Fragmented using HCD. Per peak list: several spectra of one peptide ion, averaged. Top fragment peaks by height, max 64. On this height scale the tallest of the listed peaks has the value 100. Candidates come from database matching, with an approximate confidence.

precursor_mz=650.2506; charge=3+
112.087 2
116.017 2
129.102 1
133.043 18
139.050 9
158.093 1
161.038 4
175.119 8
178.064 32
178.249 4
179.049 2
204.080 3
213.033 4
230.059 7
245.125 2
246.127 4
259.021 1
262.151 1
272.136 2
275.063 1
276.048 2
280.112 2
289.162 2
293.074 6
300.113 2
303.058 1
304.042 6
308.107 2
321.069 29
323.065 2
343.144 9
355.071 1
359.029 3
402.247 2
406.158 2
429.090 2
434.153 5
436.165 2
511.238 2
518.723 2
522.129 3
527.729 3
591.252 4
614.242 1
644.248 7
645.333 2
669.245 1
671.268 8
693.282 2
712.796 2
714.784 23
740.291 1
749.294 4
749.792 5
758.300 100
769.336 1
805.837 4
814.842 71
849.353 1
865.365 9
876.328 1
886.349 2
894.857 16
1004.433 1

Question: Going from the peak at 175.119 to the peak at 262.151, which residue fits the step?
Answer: For a gap of 87.032, the match is serine (S), with residue mass 87.032.

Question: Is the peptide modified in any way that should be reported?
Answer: Yes, it bears carbamidomethylation on C1, carbamidomethylation on C2, carbamidomethylation on C6, carbamidomethylation on C7, carbamidomethylation on C11 and carbamidomethylation on C12.

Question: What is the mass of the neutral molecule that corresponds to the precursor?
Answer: First m/z − 1.00728, then × 3: 1947.730 Da.

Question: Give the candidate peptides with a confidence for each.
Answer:
* C[Carbamidomethyl]C[Carbamidomethyl]ISSC[Carbamidomethyl]C[Carbamidomethyl]RPSC[Carbamidomethyl]C[Carbamidomethyl]VSR, 0.99

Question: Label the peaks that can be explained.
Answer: [(175.119, "y1 +R"), (262.151, "y2 +S"), (865.365, "y7"), (511.238, "y8^2 +R"), (591.252, "y9^2 +C[Carbamidomethyl]"), (671.268, "y10^2 +C[Carbamidomethyl]"), (714.784, "y11^2 +S"), (758.300, "y12^2 +S"), (814.842, "y13^2 +I"), (894.857, "y14^2 +C[Carbamidomethyl]"), (321.069, "b2 +C[Carbamidomethyl]C[Carbamidomethyl]"), (434.153, "b3 +I"), (158.093, "y1-17"), (245.125, "y2-17"), (1004.433, "y8-17"), (749.294, "y12-18^2"), (749.792, "y12-17^2"), (805.837, "y13-18^2"), (886.349, "y14-17^2"), (303.058, "b2-18"), (133.043, "a1"), (293.074, "a2"), (406.158, "a3"), (644.248, "prec-18^3"), (112.087, "imm R-17")]

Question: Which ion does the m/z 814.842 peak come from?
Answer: The peak at m/z 814.842 comes from y13^2, that is, the last 13 residues (ISSCCRPSCCVSR), charge 2+.